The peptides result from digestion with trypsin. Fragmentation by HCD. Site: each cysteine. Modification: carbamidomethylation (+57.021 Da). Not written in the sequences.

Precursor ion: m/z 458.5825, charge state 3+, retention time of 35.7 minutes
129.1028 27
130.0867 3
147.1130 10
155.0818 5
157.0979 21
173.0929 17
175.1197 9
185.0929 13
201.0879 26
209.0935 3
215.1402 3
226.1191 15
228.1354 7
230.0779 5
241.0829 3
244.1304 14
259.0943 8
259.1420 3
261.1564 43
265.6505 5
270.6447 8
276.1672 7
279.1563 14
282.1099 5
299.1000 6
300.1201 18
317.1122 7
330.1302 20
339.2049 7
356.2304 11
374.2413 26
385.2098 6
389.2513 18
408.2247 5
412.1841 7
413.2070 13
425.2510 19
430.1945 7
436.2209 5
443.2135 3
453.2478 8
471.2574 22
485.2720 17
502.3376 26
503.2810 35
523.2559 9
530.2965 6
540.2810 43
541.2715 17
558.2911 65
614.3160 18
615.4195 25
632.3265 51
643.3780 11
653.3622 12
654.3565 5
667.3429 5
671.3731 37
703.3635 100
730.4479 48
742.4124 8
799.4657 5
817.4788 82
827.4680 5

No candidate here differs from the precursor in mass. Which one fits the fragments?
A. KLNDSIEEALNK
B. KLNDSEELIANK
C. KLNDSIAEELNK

C, namely KLNDSIAEELNK. How many b and y ions match? 9 for A, 6 for B and 12 for C.

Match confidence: 99%
Assignments: 129.1028 y1-18, 130.0867 y1-17, 147.1130 y1, 173.0929 internal-AE-28, 201.0879 internal-AE, 228.1354 internal-LN, 230.0779 internal-ND, 241.0829 internal-EE-18, 244.1304 y2-17, 259.0943 internal-EE, 261.1564 y2, 270.6447 b5-18(2+), 299.1000 internal-NDS-18, 317.1122 internal-NDS, 330.1302 internal-AEE, 339.2049 b3-17, 356.2304 b3, 374.2413 y3, 430.1945 internal-LNDS, 443.2135 internal-IAEE, 453.2478 b4-18, 471.2574 b4, 485.2720 y4-18, 503.2810 y4, 530.2965 a5, 540.2810 b5-18, 558.2911 b5, 614.3160 b11(2+), 632.3265 y5, 643.3780 a6, 653.3622 b6-18, 671.3731 b6, 703.3635 y6, 742.4124 b7